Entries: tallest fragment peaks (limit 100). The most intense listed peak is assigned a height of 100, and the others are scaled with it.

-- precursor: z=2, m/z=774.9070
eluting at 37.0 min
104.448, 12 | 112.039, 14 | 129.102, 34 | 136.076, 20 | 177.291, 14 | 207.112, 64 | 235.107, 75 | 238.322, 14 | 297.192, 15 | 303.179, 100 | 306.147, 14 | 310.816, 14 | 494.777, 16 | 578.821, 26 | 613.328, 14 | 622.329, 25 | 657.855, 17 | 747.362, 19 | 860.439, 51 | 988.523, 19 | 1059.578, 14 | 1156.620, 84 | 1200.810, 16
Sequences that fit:
* AYASPAKLESIDGAR - 99%
Molecular formula: C67H109N19O23; Cleavages seen: 8 of 14; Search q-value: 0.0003; Species: Homo sapiens
Peak annotations: 303.179 = y3; 1156.620 = y11; 235.107 = b2; 207.112 = a2; 860.439 = y8; 578.821 = y11 2+; 622.329 = y12 2+; 136.076 = imm. Y; 988.523 = y9; 747.362 = y7; 657.855 = y13 2+; 494.777 = y9 2+; 297.192 = int(PAK); 613.328 = y12-H2O 2+; 1059.578 = y10; 306.147 = b3

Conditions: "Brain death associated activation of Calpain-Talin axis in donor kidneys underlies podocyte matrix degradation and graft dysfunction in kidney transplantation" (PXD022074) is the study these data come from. The sample was obtained from Homo sapiens. Proteins were proteolysed with trypsin. Note that the instrument was Q Exactive HF.